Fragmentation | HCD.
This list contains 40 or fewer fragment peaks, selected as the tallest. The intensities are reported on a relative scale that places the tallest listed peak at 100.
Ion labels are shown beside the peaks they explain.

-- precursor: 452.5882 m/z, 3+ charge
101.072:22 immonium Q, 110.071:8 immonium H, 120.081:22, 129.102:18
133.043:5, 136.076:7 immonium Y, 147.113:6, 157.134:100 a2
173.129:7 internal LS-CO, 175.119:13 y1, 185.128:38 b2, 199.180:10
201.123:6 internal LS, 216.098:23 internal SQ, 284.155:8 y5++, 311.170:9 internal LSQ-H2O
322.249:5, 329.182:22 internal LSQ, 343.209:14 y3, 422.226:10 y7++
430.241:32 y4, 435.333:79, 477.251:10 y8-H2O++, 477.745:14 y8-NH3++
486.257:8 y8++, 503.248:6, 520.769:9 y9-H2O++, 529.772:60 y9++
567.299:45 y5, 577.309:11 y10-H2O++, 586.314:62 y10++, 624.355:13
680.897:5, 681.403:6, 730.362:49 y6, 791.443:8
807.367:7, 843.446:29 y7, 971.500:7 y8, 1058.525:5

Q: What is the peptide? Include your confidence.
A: ALLSQLYHSPAR 99%

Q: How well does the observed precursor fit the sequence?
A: The theoretical value, m/z 452.5859, yields a relative error of +5.2 ppm.

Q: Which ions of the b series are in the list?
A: b2.

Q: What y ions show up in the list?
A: y1, y3, y4, y5, y6, y7, y8, y9 and y10.

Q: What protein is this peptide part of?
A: ELAV-like protein 1 (ELAVL1, Q15717), residues 194 to 205.